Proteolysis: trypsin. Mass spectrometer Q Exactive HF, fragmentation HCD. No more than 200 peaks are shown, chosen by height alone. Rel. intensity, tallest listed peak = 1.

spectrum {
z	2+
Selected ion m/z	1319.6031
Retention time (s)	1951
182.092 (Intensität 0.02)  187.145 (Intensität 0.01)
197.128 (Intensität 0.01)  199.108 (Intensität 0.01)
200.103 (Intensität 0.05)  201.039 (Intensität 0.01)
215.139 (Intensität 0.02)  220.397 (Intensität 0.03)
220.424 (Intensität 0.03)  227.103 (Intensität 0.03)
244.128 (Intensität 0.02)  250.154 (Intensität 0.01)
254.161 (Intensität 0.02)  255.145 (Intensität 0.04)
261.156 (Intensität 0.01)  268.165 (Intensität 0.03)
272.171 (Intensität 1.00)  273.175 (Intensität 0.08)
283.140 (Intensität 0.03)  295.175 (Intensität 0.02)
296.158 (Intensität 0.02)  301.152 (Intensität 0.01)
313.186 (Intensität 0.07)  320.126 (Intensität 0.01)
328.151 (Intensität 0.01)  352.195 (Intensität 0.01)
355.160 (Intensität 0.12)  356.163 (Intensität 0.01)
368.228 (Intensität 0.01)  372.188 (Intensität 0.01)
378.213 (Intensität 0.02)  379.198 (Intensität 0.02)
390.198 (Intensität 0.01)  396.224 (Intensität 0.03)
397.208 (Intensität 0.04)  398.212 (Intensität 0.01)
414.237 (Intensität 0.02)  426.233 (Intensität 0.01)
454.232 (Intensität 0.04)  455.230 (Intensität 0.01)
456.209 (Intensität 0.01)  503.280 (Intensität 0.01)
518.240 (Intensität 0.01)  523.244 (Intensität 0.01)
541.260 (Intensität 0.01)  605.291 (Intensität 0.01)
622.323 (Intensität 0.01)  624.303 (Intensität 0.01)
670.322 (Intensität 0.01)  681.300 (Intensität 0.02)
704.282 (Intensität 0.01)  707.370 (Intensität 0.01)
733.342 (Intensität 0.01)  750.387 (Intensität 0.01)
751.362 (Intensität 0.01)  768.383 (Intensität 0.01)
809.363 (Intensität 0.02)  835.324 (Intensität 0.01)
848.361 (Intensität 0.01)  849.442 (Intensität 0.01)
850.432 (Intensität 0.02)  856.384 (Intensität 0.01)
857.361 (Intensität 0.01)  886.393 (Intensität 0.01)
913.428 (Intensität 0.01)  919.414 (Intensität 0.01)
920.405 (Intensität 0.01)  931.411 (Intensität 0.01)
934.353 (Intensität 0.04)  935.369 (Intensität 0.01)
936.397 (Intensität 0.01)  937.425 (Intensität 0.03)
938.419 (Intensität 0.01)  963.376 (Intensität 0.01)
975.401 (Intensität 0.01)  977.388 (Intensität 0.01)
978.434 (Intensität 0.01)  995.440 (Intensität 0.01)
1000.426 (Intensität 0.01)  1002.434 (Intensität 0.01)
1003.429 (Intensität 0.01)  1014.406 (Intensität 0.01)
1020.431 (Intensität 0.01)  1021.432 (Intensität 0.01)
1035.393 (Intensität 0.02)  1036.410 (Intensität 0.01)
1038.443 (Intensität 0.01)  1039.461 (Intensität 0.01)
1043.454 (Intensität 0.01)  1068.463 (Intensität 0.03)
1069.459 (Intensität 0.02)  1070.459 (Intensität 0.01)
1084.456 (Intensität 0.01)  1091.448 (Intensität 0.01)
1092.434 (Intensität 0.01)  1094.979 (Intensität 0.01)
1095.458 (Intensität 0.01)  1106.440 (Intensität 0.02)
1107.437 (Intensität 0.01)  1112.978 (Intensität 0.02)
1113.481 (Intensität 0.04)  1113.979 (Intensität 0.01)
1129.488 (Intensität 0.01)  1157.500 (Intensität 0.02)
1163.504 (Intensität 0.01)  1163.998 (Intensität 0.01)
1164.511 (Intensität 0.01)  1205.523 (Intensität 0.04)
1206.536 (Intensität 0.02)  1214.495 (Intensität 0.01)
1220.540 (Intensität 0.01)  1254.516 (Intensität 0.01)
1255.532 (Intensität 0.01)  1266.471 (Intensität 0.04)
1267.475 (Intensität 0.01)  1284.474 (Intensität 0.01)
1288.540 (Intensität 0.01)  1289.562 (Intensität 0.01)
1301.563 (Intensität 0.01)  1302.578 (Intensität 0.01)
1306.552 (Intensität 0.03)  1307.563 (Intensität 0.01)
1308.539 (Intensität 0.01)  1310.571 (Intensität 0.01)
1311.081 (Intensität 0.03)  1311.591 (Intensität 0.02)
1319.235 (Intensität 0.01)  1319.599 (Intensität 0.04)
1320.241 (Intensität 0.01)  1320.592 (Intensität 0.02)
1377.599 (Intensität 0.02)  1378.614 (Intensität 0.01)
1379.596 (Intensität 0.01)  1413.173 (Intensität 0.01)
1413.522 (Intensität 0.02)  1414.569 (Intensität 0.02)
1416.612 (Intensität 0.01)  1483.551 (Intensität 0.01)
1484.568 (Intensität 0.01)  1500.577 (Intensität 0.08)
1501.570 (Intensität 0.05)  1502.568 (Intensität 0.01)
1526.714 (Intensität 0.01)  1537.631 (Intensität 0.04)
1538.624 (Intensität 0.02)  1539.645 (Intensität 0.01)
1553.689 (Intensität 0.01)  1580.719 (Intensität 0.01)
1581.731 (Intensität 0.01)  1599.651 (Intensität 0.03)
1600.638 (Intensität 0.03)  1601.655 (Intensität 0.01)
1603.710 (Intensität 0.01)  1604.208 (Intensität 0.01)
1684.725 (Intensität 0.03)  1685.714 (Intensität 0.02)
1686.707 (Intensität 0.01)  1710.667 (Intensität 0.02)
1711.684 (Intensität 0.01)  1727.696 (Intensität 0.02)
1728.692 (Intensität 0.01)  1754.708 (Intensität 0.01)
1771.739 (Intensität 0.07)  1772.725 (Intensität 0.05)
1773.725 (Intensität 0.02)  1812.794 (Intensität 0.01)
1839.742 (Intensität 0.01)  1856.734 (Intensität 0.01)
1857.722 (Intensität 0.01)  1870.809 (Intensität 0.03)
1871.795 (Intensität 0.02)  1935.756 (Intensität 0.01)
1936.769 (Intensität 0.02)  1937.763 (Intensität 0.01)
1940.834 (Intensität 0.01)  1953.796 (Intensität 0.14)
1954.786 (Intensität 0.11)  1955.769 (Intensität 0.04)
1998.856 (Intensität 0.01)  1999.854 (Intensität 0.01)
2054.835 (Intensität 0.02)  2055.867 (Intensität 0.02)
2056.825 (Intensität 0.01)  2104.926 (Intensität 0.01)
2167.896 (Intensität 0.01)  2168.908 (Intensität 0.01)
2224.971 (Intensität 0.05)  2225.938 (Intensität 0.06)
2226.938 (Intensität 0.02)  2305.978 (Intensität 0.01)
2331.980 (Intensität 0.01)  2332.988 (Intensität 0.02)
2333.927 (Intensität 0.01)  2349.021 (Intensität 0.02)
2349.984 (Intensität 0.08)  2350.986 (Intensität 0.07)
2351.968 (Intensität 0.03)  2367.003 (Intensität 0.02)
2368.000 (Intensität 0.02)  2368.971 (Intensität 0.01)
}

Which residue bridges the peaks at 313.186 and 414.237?
Difference 101.051, in line with threonine (T) (residue mass 101.048).

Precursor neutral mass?
That works out to 2637.192 Da: (m/z − 1.00728) × 2.

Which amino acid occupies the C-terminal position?
R (arginine).

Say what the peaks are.
y_2 at 272.171 | internal PEQ at 355.160 | b_20-NH3 at 2349.984 | y_2 13C at 273.175 | b_20-NH3 13C at 2350.986 | b_3 at 313.186 | y_14 at 1771.739 | y_18 at 2224.971 | b_2 at 200.103 | y_9 at 1205.523 | y_12 at 1537.631 | internal PEQV at 454.232 | y_2-NH3 at 255.145 | prec(2+) at 1319.599 | b_4-NH3 at 397.208 | y_18(2+) 13C at 1113.481 | b_4-H2O at 396.224 | internal PE at 227.103 | prec-NH3(2+) at 1311.081 | y_8 at 1068.463 | y_13 at 1684.725 | y_10 at 1306.552 | y_7 at 937.425 | y_15 at 1870.809 | b_20 13C at 2368.000 | y_18(2+) at 1112.978 | b_2-H2O at 182.092 | b_4 at 414.237 | b_20-H2O at 2349.021 | b_3-H2O at 295.175 | prec-NH3(2+) 13C at 1311.591 | b_3-NH3 at 296.158 | y_2-H2O at 254.161 | y_12 13C at 1538.624 | y_9 13C at 1206.536 | y_6 at 809.363 | y_8 13C at 1069.459 | b_8-NH3 at 850.432 | y_11 at 1377.599 | b_20 at 2367.003 | internal LT at 215.139 | y_5 at 681.300 | y_18(2+) 13C2 at 1113.979 | y_10 13C at 1307.563 | y_10-H2O at 1288.540 | internal TPEQ at 456.209 | y_11 13C at 1378.614 | b_17-NH3 at 1940.834 | y_10-NH3 at 1289.562 | prec-H2O(2+) at 1310.571 | internal LT-H2O at 197.128 | internal TP at 199.108 | internal PEQ 13C at 356.163 | b_16-NH3 at 1812.794 | internal PEQVS at 541.260 | b_8-H2O at 849.442 | b_14-NH3 at 1553.689 | y_16 13C at 1999.854 | y_16 at 1998.856 | y_14-NH3 at 1754.708 | b_6-H2O at 622.323 | y_19(2+) 13C at 1163.998 | y_7-NH3 at 920.405 | y_19(2+) at 1163.504 | b_7-H2O at 750.387 | internal LT-CO at 187.145 | internal TPE at 328.151 | b_4-NH3 13C at 398.212 | y_4 at 518.240 | b_7-NH3 at 751.362 | b_7 at 768.383 | y_7-H2O at 919.414 | y_8 13C2 at 1070.459

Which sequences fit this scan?
QALTPEQVSFC[Carbamidomethyl]ATHMQQYMDPR, very strong, 99%

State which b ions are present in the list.
b2, b3, b4, b7 and b20.

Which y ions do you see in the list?
y2, y4, y5, y6, y7, y8, y9, y10, y11, y12, y13, y14, y15, y16, y18 and y19.